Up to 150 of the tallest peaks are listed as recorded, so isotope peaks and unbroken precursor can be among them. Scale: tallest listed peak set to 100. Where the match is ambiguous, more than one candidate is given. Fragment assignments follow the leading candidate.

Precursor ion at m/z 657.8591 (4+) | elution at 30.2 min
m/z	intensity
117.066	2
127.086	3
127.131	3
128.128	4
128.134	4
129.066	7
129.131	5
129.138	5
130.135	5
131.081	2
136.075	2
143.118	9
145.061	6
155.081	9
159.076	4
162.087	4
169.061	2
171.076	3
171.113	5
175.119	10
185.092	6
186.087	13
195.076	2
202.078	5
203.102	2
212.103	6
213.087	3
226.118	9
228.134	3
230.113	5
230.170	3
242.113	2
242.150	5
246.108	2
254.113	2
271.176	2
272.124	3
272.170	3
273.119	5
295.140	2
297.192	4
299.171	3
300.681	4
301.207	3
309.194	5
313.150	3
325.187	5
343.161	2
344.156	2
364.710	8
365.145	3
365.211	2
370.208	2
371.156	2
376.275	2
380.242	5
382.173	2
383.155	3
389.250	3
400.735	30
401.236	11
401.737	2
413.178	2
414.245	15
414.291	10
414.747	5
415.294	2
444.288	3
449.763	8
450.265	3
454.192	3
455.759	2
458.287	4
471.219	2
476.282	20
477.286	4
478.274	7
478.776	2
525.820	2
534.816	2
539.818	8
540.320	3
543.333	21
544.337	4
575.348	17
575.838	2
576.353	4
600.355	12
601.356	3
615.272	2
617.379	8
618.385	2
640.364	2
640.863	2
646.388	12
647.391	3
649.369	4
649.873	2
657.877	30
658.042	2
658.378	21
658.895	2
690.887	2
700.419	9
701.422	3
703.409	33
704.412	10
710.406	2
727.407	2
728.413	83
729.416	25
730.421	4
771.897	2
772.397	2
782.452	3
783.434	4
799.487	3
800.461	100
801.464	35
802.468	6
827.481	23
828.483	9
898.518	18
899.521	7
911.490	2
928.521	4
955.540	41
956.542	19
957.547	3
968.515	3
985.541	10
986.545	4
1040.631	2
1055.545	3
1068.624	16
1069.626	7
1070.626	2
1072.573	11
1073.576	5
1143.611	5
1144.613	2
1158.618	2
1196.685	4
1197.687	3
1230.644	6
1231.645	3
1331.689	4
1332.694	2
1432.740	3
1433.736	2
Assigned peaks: 175.119 [y1 +R], 389.250 [y3 +TI], 476.282 [y4 +S], 575.348 [y5 +V], 646.388 [y6 +A], 703.409 [y7 +G], 800.461 [y8 +P], 400.735 [y8++], 928.521 [y9 +Q], 985.541 [y10 +G], 1072.573 [y11 +S], 1143.611 [y12 +A], 1230.644 [y13 +S], 1331.689 [y14 +T], 1432.740 [y15 +T], 301.207 [b1 +[+229.1629]-A], 414.291 [b2 +L], 543.333 [b3 +E], 600.355 [b4 +G], 728.413 [b5 +Q], 827.481 [b6 +V], 898.518 [b7 +A], 955.540 [b8 +G], 1068.624 [b9 +I], 1196.685 [b10 +Q], 271.176 [y2-NH3], 782.452 [y8-H2O], 783.434 [y8-NH3], 911.490 [y9-NH3], 455.759 [y9-H2O++], 968.515 [y10-NH3], 1055.545 [y11-NH3], 771.897 [y16-H2O++], 710.406 [b5-H2O], 700.419 [a5], 799.487 [a6], 1040.631 [a9], 117.066 [internal-SG-CO], 127.086 [internal-PG-CO], 129.066 [internal-AG], 131.081 [internal-SA-CO], 143.118 [internal-VA-CO], 145.061 [internal-SG], 155.081 [internal-PG], 159.076 [internal-SA], 171.113 [internal-VA], 185.092 [internal-TT-H2O], 186.087 [internal-GQ], 203.102 [internal-TT], 212.103 [internal-QT-H2O], 226.118 [internal-QP], 228.134 [internal-QV], 230.113 [internal-QT], 242.150 [internal-IQ], 246.108 [internal-SAS], 273.119 [internal-SGQ], 299.171 [internal-QVA], 325.187 [internal-PGAV], 344.156 [internal-ASGQ], 370.208 [internal-AGIQ], 401.236 [internal-VSTI], 230.170 [cleaved tag], 127.131 [reporter ion], 128.128 [reporter ion], 128.134 [reporter ion], 129.131 [reporter ion], 129.138 [reporter ion], 130.135 [reporter ion], 415.294 [b2 13C], 477.286 [y4 13C], 544.337 [b3 13C], 576.353 [y5 13C], 601.356 [b4 13C], 647.391 [y6 13C], 701.422 [a5 13C], 704.412 [y7 13C], 729.416 [b5 13C], 730.421 [b5 13C2], 772.397 [y16-H2O++ 13C], 801.464 [y8 13C], 802.468 [y8 13C2], 828.483 [b6 13C], 899.521 [b7 13C], 956.542 [b8 13C], 957.547 [b8 13C2], 986.545 [y10 13C], 1069.626 [b9 13C], 1070.626 [b9 13C2], 1073.576 [y11 13C], 1144.613 [y12 13C], 1197.687 [b10 13C], 1231.645 [y13 13C], 1332.694 [y14 13C], 1433.736 [y15 13C]
Peptide call: [+229.1629]-ALEGQVAGIQTTSASGQPGAVSTIR
Posterior probability: 0.99
Monoisotopic mass: 2627.4081 Da; Matched intensity: 79%; Precursor neutral mass: 2627.407 Da

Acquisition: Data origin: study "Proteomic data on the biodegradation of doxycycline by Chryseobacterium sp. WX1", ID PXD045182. Organism: Chryseobacterium sp. P567. Sample conditions: strain: WX1; material: cells; time: 24 h; medium: doxycycline degradation medium. Proteolysis: trypsin. Recorded with HCD fragmentation (instrument: Orbitrap Exploris 480).